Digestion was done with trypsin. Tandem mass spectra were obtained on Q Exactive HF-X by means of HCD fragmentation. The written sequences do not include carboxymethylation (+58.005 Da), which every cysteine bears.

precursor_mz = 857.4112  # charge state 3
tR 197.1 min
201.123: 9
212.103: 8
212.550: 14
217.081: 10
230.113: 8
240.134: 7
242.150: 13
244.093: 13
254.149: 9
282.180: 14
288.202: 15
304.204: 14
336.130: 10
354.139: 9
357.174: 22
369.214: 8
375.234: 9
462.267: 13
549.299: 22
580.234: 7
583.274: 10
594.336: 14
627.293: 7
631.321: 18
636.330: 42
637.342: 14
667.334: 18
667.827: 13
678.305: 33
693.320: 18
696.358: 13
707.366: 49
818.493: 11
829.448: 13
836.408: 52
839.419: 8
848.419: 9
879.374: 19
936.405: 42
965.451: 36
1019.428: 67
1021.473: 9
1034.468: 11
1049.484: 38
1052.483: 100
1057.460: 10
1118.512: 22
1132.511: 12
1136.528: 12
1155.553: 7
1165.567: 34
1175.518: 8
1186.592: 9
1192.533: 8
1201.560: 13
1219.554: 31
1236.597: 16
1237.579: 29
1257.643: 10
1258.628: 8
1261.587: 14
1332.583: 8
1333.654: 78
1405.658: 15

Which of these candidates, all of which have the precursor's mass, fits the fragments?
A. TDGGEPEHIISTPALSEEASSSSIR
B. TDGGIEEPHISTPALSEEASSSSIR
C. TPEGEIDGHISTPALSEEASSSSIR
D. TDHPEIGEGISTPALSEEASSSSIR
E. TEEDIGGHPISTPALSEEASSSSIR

D, TDHPEIGEGISTPALSEEASSSSIR. Looking at matched b and y ions, we get 20 for A, 20 for B, 20 for C, 23 for D and 19 for E.

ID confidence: firm, 99%
What each peak is:
201.123  internal IS
217.081  b2
244.093  internal GEG
282.180  internal PAL
288.202  y2
336.130  b3-18
354.139  b3
357.174  internal IGEG
369.214  internal PALS
375.234  y3
462.267  y4
549.299  y5
580.234  b5
583.274  internal PEIGEG
627.293  internal PALSEE
636.330  y6
667.334  y13^2
693.320  b6
707.366  y7
836.408  y8
879.374  b8
936.405  b9
965.451  y9
1034.468  y10-18
1049.484  b10
1052.483  y10
1118.512  b11-18
1136.528  b11
1165.567  y11
1219.554  b12-18
1236.597  y12
1237.579  b12
1333.654  y13
1405.658  b14